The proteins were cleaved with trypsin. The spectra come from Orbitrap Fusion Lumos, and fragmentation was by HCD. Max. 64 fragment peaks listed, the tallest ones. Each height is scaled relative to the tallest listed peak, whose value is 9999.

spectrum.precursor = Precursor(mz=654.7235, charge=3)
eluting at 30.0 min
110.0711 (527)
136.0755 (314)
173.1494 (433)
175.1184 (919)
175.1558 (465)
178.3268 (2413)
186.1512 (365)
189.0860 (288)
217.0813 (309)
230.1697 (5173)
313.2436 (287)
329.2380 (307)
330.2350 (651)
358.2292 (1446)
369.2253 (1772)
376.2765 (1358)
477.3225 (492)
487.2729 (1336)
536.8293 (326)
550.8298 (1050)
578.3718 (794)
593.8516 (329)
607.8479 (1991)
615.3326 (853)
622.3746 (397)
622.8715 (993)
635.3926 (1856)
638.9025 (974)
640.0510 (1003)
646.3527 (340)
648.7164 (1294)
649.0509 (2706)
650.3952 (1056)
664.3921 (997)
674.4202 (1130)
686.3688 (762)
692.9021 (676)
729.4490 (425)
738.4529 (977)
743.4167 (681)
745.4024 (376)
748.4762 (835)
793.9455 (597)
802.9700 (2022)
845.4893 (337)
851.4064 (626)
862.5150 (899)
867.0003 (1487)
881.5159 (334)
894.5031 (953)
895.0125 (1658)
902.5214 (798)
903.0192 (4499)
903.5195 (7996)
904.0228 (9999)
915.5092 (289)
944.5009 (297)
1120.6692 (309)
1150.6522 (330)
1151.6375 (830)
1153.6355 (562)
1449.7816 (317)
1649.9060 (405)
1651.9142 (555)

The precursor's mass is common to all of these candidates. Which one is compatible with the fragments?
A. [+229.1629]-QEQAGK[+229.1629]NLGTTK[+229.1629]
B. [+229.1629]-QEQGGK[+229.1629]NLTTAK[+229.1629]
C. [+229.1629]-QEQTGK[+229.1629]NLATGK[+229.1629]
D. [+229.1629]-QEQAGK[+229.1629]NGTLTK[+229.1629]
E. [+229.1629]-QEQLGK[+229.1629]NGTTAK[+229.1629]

Select A ([+229.1629]-QEQAGK[+229.1629]NLGTTK[+229.1629]).

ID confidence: very high, 99%
Annotation: 230.1697 is cleaved tag; 330.2350 is a1; 358.2292 is b1; 376.2765 is y1; 477.3225 is y2; 487.2729 is b2; 550.8298 is b6^2; 578.3718 is y3; 607.8479 is b7^2; 615.3326 is b3; 635.3926 is y4; 638.9025 is y8^2; 648.7164 is prec-H2O^3; 649.0509 is prec-NH3^3; 664.3921 is b8^2; 674.4202 is y9^2; 686.3688 is b4; 692.9021 is b9^2; 729.4490 is y10-H2O^2; 738.4529 is y10^2; 743.4167 is b10^2; 748.4762 is y5; 793.9455 is b11^2; 802.9700 is y11^2; 845.4893 is y6-NH3; 862.5150 is y6